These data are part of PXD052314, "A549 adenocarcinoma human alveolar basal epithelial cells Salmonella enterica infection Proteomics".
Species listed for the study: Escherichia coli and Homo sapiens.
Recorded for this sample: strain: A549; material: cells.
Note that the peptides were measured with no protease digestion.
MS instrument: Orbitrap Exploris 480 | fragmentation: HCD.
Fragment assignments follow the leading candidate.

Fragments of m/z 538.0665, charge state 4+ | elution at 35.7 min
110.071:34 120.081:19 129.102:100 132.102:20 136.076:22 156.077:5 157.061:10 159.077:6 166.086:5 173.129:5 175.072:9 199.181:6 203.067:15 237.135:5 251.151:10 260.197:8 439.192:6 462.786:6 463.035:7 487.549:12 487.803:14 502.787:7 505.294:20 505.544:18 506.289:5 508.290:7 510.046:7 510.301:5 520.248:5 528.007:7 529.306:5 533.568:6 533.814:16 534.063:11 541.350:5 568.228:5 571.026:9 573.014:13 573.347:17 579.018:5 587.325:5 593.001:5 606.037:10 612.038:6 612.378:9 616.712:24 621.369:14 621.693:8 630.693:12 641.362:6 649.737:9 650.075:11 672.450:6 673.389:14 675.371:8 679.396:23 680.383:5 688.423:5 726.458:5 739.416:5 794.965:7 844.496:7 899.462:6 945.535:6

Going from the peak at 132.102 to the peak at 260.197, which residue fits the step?
The step is 128.095; lysine (K) has residue mass 128.095 and matches it.

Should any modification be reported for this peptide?
Negative.

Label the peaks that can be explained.
- y1, 132.102
- y2, 260.197
- y6, 672.450
- y14+++, 528.007
- y15+++, 571.026
- y16+++, 616.712
- y16++++, 462.786
- y17+++, 649.737
- b2, 203.067
- b4, 439.192
- b12++, 675.371
- b13++, 739.416
- b16+++, 593.001
- b17++, 945.535
- b17+++, 630.693
- b18+++, 673.389
- a2, 175.072
- precursor-H2O++++, 533.568
- precursor-NH3++++, 533.814
- imm. H, 110.071
- y16++++ 13C, 463.035
- precursor-NH3++++ 13C, 534.063
- y17+++ 13C, 650.075

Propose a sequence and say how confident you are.
SDVHEVRKVLGEKGKNIKI
Confidence: 99%